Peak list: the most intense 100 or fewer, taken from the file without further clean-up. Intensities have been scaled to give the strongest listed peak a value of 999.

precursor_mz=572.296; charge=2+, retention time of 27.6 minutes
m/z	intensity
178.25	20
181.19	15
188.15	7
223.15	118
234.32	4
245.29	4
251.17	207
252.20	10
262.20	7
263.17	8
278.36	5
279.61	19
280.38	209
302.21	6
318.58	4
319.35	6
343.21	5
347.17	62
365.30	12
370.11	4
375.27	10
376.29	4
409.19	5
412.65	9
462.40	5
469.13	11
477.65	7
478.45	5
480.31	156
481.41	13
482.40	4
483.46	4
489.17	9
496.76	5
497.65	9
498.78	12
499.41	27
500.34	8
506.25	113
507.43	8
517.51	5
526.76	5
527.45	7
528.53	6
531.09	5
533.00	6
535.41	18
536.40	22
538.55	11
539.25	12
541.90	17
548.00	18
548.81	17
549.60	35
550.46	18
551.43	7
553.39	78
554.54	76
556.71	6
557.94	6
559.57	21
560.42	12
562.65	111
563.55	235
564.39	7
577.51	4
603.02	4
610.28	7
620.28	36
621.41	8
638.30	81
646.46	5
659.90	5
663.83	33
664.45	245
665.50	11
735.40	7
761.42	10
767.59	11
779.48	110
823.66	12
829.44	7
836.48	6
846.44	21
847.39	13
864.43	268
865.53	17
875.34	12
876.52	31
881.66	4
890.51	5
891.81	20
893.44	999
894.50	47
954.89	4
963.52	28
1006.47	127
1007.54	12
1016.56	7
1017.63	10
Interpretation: HINDSAPEVR[+6.0201], 0.99
Mods: a heavy SILAC label on R10 | Elemental formula: C41[13C]6H76N16O17 | Cleavages seen: 7 of 9 | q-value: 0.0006 | Source protein: Cytoskeleton-associated protein 5 (Ckap5, A2AGT5) | Measured neutral mass: 1142.577 Da
Annotated peaks:
y(8) 893.44
b(8) 864.43
y(6) 664.45
p-H2O(2+) 563.55
y(2) or y(5)-H2O(2+) 280.38
b(2) 251.17
b(4) 480.31
y(9) 1006.47
a(2) 223.15
y(4) 506.25
y(7) 779.48
b(6) 638.30
b(3)-H2O 347.17
y(8) isotope 894.50
b(6)-H2O 620.28
y(8)-NH3 876.52
b(9) 963.52
b(8)-H2O 846.44
b(8) isotope 865.53
b(4) isotope 481.41
y(9) isotope 1007.54
y(6) isotope 665.50
y(4) isotope 507.43
b(6)-H2O isotope 621.41

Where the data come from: organism=Mus musculus. Conditions of this sample: strain: TtT/GF; material: cultured cells; silac mix: vehicle (light) and SB431542 TGFβ receptor I inhibitor (heavy); fraction: fraction 6. Proteins were digested with trypsin. The mass spectrometer was LTQ Orbitrap. Fragments were measured at unit resolution, so match them within 0.5 m/z.